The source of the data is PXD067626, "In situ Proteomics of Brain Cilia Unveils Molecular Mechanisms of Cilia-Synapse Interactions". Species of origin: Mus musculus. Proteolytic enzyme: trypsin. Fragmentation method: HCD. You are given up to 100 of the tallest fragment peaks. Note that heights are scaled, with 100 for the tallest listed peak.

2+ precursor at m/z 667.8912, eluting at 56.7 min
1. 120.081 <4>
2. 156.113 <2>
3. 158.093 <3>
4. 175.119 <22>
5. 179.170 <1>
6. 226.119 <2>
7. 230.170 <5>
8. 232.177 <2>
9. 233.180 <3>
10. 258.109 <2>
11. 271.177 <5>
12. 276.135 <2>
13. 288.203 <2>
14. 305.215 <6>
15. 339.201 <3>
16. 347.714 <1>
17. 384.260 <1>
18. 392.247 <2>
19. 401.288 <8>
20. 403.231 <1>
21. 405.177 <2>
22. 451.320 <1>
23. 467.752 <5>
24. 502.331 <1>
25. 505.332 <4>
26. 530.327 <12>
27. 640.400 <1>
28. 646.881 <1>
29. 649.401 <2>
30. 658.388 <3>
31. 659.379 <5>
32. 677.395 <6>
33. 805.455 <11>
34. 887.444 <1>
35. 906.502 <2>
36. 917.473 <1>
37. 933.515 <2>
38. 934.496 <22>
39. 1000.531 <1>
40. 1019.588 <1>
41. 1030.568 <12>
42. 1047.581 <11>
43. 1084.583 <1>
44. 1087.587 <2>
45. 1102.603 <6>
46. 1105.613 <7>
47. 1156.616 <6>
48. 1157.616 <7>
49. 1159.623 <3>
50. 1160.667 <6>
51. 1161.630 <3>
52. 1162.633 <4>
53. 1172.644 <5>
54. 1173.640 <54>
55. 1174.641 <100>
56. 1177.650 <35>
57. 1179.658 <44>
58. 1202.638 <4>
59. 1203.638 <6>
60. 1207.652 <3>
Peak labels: 175.12 -> y1 +R; 288.20 -> y2 +L; 401.29 -> y3 +I; 658.39 -> y5 +QE; 403.23 -> y6^2 +F; 933.52 -> y7 +Q; 530.33 -> b2 +(tmtpro)-PQ; 677.40 -> b3 +F; 805.46 -> b4 +Q; 934.50 -> b5 +E; 1047.58 -> b6 +I; 1160.67 -> b7 +L; 158.09 -> y1-NH3; 271.18 -> y2-NH3; 384.26 -> y3-NH3; 917.47 -> b5-NH3; 502.33 -> a2; 649.40 -> a3; 906.50 -> a5; 1019.59 -> a6; 659.38 -> precursor-NH3^2; 405.18 -> int. FQE; 120.08 -> immonium F; 305.22 -> intact tag
Possible sequences:
* (tmtpro)-PQFQEILR, 0.99
Modifications: a TMTpro tag on the N-terminus
Molecular formula: C55[13C]7H100N14[15N]2O16
Precursor error: -0.0 ppm
Matched intensity: 29%
Backbone bonds with an ion: 7 of 7
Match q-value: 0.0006
Protein match: RAB11-binding protein RELCH (Relch, Q148V7)
Species: Mus musculus
Residues the ladder does not order: none